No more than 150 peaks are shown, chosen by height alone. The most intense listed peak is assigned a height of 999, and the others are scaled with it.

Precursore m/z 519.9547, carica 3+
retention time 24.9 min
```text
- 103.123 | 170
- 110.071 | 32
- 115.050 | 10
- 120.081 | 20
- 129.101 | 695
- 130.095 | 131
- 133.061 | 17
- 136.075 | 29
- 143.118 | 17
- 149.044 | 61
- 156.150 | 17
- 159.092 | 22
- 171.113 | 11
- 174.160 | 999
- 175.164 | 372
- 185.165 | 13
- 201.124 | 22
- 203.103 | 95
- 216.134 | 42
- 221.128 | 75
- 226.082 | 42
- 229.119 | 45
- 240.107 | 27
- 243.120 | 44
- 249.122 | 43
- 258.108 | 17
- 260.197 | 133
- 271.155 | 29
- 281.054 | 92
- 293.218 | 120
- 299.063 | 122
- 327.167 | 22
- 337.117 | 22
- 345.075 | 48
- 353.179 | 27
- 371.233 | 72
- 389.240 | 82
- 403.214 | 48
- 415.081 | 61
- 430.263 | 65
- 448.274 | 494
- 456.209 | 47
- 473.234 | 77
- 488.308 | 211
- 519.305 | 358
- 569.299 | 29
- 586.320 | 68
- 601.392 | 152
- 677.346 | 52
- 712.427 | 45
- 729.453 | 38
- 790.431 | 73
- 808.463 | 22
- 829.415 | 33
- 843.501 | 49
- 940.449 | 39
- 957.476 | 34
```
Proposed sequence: SKDQLEQQLVELK
Estimated probability: 0.99
Mods: none | Molecular formula: C67H116N18O24 | Calculated mass: 1556.8410 Da | Precursor error: +0.8 ppm | Intensity explained: 25% | Cleavages seen: 6 of 12 | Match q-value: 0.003 | Precursor neutral mass: 1556.842 Da
Fragment assignments:
ion	m/z
y2	260.197
y3	389.240
y4	488.308
y5	601.392
y6	729.453
b2	216.134
y1-H2O	129.101
y3-H2O	371.233
y6-NH3	712.427

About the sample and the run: Enzyme: trypsin.